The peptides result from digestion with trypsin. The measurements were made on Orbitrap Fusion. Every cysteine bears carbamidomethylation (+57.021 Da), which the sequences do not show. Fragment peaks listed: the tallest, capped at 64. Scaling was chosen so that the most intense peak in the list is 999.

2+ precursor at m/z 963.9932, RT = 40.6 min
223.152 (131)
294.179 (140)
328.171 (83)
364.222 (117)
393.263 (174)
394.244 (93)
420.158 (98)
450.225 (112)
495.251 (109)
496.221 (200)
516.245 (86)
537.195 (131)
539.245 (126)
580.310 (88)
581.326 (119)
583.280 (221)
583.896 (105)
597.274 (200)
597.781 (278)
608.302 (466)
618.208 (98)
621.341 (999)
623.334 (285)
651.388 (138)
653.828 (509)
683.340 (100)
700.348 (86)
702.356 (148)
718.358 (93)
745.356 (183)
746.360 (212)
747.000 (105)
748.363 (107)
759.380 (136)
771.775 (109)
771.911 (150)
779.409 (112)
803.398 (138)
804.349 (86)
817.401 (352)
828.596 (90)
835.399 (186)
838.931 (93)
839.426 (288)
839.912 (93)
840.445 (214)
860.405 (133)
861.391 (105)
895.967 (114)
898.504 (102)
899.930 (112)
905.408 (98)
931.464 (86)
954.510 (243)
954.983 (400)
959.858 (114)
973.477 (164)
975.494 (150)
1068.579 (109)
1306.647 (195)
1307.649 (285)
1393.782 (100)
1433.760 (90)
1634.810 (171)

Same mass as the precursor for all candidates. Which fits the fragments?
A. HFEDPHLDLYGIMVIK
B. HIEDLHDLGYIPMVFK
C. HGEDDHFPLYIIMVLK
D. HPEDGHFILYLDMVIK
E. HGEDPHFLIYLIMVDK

B: HIEDLHDLGYIPMVFK. Count of matched b and y ions: 1 for A, 13 for B, 0 for C, 0 for D and 1 for E.

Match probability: 0.99
Marked peaks:
- y2+, 294.179
- y5+, 621.341
- y8+, 954.510
- y14++, 838.931
- b5+, 608.302
- b6+, 745.356
- b7+, 860.405
- b8+, 973.477
- b10++, 597.274
- b11+, 1306.647
- b11++, 653.828
- b12++, 702.356
- b14++, 817.401
- a2+, 223.152
- a5+, 580.310
- precursor-H2O++, 954.983
- internal PMV, 328.171
- b10++ 13C, 597.781
- b11+ 13C, 1307.649